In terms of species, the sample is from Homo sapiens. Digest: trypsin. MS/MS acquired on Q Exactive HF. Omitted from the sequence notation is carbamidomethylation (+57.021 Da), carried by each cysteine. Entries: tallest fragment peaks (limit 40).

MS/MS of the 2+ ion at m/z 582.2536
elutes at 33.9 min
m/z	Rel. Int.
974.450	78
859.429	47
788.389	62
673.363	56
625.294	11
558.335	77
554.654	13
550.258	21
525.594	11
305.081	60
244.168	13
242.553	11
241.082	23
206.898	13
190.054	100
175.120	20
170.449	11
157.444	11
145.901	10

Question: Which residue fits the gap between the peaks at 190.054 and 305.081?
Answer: The spacing of 115.027 matches aspartate (D), whose residue mass is 115.027.

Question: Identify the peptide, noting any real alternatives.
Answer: [+42.0106]-M[+15.9949]DADDSRAPK
Match probability: 99%

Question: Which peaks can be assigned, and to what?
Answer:
b1	190.054
b2-CH4SO	241.082
y2	244.168
b2	305.081
prec-CH4SO++	550.258
y5	558.335
y6	673.363
y7	788.389
y8	859.429
y9	974.450

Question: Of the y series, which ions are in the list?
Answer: y2, y5, y6, y7, y8 and y9.

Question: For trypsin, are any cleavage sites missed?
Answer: 1, on the C-terminal side of R7.

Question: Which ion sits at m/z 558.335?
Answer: It is y5 at m/z 558.335: the last 5 residues (SRAPK), charge 1+.

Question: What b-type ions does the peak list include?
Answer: b1 and b2.